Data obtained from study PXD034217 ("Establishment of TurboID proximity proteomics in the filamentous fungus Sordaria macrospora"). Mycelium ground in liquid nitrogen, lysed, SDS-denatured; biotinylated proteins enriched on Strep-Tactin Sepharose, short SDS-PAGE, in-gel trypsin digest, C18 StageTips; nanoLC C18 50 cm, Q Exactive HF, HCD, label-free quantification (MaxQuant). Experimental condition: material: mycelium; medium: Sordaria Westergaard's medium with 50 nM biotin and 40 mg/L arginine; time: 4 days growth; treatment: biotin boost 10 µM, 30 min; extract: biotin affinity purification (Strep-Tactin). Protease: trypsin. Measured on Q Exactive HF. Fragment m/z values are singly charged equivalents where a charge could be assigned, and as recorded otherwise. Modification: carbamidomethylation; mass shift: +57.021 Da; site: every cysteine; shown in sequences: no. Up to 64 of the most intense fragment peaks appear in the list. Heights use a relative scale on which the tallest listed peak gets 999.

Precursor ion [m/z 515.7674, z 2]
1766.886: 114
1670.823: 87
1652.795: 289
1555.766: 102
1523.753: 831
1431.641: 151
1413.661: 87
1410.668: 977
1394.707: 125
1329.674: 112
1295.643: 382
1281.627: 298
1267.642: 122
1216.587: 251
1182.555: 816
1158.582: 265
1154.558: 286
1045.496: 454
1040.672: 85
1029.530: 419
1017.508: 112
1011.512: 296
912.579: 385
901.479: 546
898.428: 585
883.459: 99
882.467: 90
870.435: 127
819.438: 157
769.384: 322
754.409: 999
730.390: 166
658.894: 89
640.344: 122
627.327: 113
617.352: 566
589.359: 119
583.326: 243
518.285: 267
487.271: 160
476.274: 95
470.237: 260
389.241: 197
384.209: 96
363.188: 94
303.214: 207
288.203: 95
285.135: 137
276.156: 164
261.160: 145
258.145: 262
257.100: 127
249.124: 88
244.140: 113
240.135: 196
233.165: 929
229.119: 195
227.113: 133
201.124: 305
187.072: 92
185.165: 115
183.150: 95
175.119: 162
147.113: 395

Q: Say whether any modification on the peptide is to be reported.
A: Modifications to report: none.

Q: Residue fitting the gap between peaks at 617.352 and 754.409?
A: The residue mass of histidine (H) is 137.059, which matches the gap of 137.057.

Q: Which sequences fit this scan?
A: EFHVELEK
Posterior probability: 99%

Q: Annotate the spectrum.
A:
y1: 147.11
a2: 249.12
y2-H2O: 258.15
y2: 276.16
y3: 389.24
y4: 518.29
y5: 617.35
y6: 754.41
y7: 901.48